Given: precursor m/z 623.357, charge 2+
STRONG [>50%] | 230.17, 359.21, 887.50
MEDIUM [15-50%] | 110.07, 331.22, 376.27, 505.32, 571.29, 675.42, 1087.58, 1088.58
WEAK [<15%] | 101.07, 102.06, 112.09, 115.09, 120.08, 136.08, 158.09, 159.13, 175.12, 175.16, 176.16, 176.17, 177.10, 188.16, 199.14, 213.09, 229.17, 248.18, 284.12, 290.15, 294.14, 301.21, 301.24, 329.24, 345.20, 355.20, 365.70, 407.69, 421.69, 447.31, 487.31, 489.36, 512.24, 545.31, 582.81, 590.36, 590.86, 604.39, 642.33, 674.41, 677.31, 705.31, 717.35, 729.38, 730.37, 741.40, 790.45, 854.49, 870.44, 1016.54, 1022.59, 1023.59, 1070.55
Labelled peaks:
m/z 376.27: y1
m/z 505.32: y2
m/z 604.39: y3
m/z 675.42: y4
m/z 790.45: y5
m/z 887.50: y6
m/z 359.21: b1
m/z 571.29: b3
m/z 642.33: b4
m/z 741.40: b5
m/z 870.44: b6
m/z 487.31: y2-H2O
m/z 331.22: a1
m/z 213.09: internal PD
m/z 284.12: internal PDA
m/z 512.24: internal PDAVE
m/z 102.06: Imm-E
m/z 230.17: intact tag
Match: (tmt)-EPDAVEK(tmt)
Posterior probability: 0.99
Theoretical neutral mass: 1244.7018 Da
Matched intensity: 60%
Backbone bonds with an ion: 6 of 6
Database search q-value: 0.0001
Protein match: Supervillin (SVIL, O95425)
Order not shown by the fragments: none

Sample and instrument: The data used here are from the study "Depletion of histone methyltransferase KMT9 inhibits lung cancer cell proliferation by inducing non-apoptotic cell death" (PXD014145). Source organism: Homo sapiens. Sample details: strain: A549; material: cells; time: 3 days after transfection; medium: DMEM with 10% fetal calf serum; mixed conditions: siControl and siKMT9alpha knock-down, 4 replicates each. Proteolytic enzyme: trypsin. Acquired on Q Exactive with HCD.